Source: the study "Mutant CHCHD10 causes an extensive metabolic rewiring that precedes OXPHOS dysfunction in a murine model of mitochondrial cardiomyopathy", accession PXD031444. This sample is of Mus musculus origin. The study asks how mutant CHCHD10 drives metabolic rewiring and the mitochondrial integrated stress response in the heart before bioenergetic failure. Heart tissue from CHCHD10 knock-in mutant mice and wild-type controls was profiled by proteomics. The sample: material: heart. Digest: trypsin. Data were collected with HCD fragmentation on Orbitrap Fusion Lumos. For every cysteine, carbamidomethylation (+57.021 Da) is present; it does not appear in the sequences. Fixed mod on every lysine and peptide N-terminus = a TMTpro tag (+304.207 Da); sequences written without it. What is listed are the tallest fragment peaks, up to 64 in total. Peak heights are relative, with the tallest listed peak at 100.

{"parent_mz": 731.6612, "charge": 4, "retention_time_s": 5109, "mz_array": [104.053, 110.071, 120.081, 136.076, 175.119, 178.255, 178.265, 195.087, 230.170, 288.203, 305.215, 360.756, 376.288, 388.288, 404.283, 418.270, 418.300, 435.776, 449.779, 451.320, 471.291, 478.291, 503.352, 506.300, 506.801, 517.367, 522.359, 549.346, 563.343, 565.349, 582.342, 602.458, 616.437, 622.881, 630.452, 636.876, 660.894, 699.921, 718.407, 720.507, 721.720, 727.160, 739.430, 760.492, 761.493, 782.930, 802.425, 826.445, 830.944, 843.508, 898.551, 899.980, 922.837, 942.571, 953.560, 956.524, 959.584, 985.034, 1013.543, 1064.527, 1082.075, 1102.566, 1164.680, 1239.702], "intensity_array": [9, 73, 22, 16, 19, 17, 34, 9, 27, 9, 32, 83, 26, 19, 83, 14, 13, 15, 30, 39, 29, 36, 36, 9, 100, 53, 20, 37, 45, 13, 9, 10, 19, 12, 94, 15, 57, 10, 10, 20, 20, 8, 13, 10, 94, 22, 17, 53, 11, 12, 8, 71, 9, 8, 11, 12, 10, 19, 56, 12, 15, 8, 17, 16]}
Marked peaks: 451.320: y1 | 720.507: y3 | 360.756: y3++ | 418.270: y4++ | 660.894: y9++ | 718.407: y10++ | 782.930: y11++ | 826.445: y12++ | 899.980: y13++ | 956.524: y14++ | 985.034: y15++ | 1013.543: y16++ | 1082.075: y17++ | 721.720: y17+++ | 404.283: b1 | 517.367: b2 | 630.452: b3 | 761.493: b4 | 898.551: b5 | 449.779: b5++ | 478.291: b6++ | 506.801: b7++ | 563.343: b8++ | 636.876: b9++ | 802.425: b12++ | 830.944: b13++ | 1102.566: b18++ | 376.288: a1 | 602.458: a3 | 727.160: precursor-H2O++++ | 195.087: internal HG | 104.053: Imm-M | 110.071: Imm-H | 120.081: Imm-F | 305.215: cleaved tag
Peptide call: VLIMHGGLFSEDGVTLDDIRK
Estimated confidence: firm, 99%
Formula: C118[13C]14H217N29[15N]4O38S
Precursor mass error: +0.8 ppm
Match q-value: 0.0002
Taxon: Mus musculus
Precursor neutral mass: 2922.616 Da